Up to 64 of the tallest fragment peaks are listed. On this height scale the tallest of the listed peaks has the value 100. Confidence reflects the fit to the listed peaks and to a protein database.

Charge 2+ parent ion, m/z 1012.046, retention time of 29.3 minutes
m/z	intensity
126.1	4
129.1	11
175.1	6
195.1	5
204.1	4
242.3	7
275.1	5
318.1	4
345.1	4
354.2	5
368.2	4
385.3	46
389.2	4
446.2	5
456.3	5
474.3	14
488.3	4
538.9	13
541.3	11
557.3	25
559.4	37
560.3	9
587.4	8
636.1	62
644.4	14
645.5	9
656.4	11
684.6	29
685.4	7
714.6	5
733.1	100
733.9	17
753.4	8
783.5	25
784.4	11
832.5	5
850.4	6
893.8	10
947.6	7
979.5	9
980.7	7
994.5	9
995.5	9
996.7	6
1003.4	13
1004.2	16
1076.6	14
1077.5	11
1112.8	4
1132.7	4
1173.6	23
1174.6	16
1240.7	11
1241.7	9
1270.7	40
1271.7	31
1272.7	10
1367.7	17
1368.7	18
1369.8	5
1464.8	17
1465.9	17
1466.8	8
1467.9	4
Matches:
  LKSTEPPPPPPVPEPANAGK, 0.99
Modifications: none | Chemical formula: C92H147N23O28 | Explained intensity: 73% | Backbone bonds with an ion: 12 of 19 | Neutral mass: 2022.077 Da
Explained peaks: 733.1: y15 2+ | 636.1: y13 2+ | 1270.7: y13 | 559.4: b5 | 1271.7: y13 M+1 | 684.6: y14 2+ | 557.3: y6 | 783.5: y8 | 1173.6: y12 | 1368.7: y14 M+1 | 1367.7: y14 | 1464.8: y15 | 1465.9: y15 M+1 | 1174.6: y12 M+1 | 1076.6: y11 | 538.9: y11 2+ | 1003.4: prec-H2O 2+ | 1077.5: y11 M+1 | 1240.7: b12 | 541.3: b5-H2O | 129.1: y1-H2O | 656.4: b6 | 784.4: y8 M+1 | 560.3: b5 M+1 | 1241.7: b12 M+1 | 979.5: y10 | 587.4: y12 2+ | 753.4: b7 | 947.6: b9 | 980.7: y10 M+1 | 242.3: b2 | 850.4: b8 | 275.1: y3 | 832.5: b8-H2O | 204.1: y2 | 389.2: y4

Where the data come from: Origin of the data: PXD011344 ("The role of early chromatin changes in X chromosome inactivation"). Biological source: Mus musculus. Sample conditions: strain: TX1072 female embryonic stem cell line or derived clone; material: embryonic stem cell nuclear extract; extract: anti-FLAG immunoprecipitation, on-bead digest. The protease used was trypsin. Precursors were fragmented using HCD; instrument: Orbitrap Fusion. MS2 resolution: low (0.5 m/z tolerance).